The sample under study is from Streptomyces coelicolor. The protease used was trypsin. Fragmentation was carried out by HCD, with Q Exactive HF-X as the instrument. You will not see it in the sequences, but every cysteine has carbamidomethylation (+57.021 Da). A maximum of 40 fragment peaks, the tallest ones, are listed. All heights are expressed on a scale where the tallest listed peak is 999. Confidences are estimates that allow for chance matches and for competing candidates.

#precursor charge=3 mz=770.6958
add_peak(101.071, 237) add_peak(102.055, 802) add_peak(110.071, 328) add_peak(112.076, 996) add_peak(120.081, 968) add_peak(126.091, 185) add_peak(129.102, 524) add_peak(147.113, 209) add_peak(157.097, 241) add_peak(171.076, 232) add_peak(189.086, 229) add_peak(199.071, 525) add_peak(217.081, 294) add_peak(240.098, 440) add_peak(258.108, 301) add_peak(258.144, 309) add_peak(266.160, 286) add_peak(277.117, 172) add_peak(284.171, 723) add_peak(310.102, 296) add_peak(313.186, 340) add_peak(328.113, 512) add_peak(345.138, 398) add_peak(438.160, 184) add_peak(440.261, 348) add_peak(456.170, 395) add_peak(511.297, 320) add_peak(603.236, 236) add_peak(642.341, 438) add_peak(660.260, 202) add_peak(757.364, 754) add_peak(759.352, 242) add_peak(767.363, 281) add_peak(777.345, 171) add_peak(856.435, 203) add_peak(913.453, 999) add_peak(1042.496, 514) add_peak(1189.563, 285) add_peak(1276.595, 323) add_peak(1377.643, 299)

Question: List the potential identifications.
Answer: ESEQFGVK(+27.99)TSFEGVDMAGVHK
P(correct): 0.90

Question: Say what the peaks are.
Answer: 913.453 y9, 120.081 imm F, 102.055 a1, 757.364 y7, 284.171 y2, 199.071 b2-H2O, 129.102 y1-H2O, 1042.496 y10, 328.113 b3-H2O, 240.098 internal EQ-H2O, 642.341 y6, 345.138 internal SEQ, 456.170 b4-H2O, 440.261 y4, 313.186 internal GVK(+27.99), 110.071 imm H, 1276.595 y12, 511.297 y5, 258.144 internal K(+27.99)T, 258.108 internal EQ, 1377.643 y13, 217.081 b2, 266.160 y2-H2O, 1189.563 y11, 767.363 y14^2, 157.097 internal GV, 101.071 imm Q, 603.236 b5-H2O, 189.086 a2, 147.113 y1, 856.435 y8, 660.260 b6-H2O, 277.117 internal FE, 777.345 b7

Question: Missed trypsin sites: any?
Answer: There are none.

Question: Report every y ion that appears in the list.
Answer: y1, y2, y4, y5, y6, y7, y8, y9, y10, y11, y12, y13 and y14.

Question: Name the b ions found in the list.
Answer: b2 and b7.

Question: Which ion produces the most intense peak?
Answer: Ion y9 is the peak at m/z 913.453: the last 9 residues (GVDMAGVHK), charge 1+.